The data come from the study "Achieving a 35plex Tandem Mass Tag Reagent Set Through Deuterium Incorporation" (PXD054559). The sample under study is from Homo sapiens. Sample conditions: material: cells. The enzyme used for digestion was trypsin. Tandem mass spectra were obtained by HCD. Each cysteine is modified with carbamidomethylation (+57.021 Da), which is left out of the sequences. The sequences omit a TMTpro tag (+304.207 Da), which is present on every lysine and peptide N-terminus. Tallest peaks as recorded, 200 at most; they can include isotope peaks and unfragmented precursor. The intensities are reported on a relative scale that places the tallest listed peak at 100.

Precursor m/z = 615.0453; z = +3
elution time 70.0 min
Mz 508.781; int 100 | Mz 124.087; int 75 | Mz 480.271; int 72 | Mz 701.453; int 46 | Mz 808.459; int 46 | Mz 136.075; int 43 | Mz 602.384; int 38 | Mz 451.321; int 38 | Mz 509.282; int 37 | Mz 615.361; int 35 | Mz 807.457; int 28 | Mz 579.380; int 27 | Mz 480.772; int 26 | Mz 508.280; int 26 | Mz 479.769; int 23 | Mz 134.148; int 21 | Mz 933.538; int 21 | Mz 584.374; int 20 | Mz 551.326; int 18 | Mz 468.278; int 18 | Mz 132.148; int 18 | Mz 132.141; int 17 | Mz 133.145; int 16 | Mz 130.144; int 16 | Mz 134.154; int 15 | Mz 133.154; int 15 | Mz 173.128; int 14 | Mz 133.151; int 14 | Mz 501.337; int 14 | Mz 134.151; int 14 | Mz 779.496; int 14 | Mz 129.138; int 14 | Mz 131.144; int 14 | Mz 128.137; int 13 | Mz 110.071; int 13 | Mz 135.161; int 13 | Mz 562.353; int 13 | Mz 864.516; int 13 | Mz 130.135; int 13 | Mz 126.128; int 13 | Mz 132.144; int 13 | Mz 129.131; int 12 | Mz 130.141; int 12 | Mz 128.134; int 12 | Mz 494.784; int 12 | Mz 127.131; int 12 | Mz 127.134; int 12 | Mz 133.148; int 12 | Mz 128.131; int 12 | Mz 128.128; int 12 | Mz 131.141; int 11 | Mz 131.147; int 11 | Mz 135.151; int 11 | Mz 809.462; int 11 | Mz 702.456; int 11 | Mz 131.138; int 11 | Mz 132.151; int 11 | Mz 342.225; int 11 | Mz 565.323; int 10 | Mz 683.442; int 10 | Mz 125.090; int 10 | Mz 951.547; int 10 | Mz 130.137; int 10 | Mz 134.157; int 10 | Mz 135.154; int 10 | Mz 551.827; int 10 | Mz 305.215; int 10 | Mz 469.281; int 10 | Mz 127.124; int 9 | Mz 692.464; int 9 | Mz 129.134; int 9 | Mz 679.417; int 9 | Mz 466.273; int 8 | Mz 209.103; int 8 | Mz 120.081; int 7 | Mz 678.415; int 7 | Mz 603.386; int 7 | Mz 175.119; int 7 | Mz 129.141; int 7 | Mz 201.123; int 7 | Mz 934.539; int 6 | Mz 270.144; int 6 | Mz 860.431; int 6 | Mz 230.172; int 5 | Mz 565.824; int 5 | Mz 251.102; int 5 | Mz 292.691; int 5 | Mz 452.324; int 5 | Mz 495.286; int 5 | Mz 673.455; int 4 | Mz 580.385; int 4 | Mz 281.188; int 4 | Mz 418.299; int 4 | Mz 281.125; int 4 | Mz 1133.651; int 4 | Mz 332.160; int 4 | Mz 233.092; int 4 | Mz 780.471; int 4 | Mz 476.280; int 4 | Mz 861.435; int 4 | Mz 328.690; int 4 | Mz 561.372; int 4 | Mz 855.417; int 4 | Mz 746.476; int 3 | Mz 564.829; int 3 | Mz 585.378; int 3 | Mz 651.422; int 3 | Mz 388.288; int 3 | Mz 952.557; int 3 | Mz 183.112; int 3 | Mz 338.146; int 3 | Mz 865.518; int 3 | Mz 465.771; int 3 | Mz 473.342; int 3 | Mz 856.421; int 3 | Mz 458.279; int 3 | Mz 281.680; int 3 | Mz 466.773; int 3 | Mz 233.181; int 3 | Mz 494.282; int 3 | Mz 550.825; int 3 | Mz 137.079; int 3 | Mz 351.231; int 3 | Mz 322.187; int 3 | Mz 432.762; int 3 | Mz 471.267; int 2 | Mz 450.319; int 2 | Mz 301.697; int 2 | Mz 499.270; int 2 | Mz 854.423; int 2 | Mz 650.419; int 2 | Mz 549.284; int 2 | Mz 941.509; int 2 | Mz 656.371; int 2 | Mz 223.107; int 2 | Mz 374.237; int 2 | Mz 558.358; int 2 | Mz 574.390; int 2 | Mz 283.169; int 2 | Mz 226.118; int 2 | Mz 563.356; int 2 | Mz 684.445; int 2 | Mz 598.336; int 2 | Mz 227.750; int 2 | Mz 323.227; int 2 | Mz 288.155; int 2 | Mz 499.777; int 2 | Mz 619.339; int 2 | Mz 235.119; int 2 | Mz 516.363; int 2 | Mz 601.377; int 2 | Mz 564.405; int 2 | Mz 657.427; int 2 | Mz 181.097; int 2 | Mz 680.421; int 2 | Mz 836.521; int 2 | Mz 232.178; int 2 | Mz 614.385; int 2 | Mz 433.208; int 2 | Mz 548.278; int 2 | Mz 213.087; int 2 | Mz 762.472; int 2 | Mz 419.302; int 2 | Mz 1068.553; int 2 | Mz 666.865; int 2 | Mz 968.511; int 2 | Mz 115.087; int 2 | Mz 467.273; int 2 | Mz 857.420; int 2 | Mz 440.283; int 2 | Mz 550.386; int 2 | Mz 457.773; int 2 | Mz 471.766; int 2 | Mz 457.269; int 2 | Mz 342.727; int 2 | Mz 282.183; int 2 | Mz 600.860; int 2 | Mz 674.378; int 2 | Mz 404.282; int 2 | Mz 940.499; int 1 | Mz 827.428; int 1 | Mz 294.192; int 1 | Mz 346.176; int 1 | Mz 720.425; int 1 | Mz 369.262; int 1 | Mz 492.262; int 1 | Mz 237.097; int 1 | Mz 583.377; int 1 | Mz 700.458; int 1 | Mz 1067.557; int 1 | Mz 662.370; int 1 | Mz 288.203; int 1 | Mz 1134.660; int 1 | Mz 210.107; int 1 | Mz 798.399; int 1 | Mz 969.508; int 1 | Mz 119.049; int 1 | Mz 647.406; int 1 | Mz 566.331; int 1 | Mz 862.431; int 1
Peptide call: PVTVYSISLQK
Chance of being right: 0.99
Formula: C73[13C]14H145N15[15N]4O23 | Calculated monoisotopic mass: 1842.1112 Da | Backbone bonds with an ion: 9 of 10 | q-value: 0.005 | Protein match: Pseudouridylate synthase TRUB1 (TRUB1, Q8WWH5) | Measured neutral mass: 1842.114 Da | Order taken from the database: P1-V2
Peak identities: 451.32 y1 | 579.38 y2 | 692.46 y3 | 779.50 y4 | 501.34 b2 | 602.38 b3 | 701.45 b4 | 864.52 b5 | 951.55 b6 | 561.37 y2-H2O | 562.35 y2-NH3 | 281.68 y2-NH3(2+) | 762.47 y4-NH3 | 584.37 b3-H2O | 683.44 b4-H2O | 933.54 b6-H2O | 1133.65 b8-H2O | 473.34 a2 | 574.39 a3 | 673.46 a4 | 836.52 a5 | 270.14 SIS-H2O internal | 288.16 SIS internal | 136.08 immonium Y | 305.22 cleaved tag | 126.13 tag reporter | 127.12 tag reporter | 127.13 tag reporter | 127.13 tag reporter | 128.13 tag reporter | 128.13 tag reporter | 128.13 tag reporter | 128.14 tag reporter | 129.13 tag reporter | 129.13 tag reporter | 129.14 tag reporter | 129.14 tag reporter | 130.14 tag reporter | 130.14 tag reporter | 130.14 tag reporter | 130.14 tag reporter | 131.14 tag reporter | 131.14 tag reporter | 131.14 tag reporter | 131.15 tag reporter | 132.14 tag reporter | 132.14 tag reporter | 132.15 tag reporter | 132.15 tag reporter | 133.15 tag reporter | 133.15 tag reporter | 133.15 tag reporter | 133.15 tag reporter | 134.15 tag reporter | 134.15 tag reporter | 134.15 tag reporter | 134.16 tag reporter | 135.15 tag reporter | 135.15 tag reporter | 135.16 tag reporter | 137.08 immonium Y iso1 | 282.18 y2-NH3(2+) iso1 | 452.32 y1 iso1 | 563.36 y2-NH3 iso1 | 580.39 y2 iso1 | 585.38 b3-H2O iso1 | 603.39 b3 iso1 | 684.45 b4-H2O iso1 | 702.46 b4 iso1 | 865.52 b5 iso1 | 934.54 b6-H2O iso1 | 952.56 b6 iso1 | 1134.66 b8-H2O iso1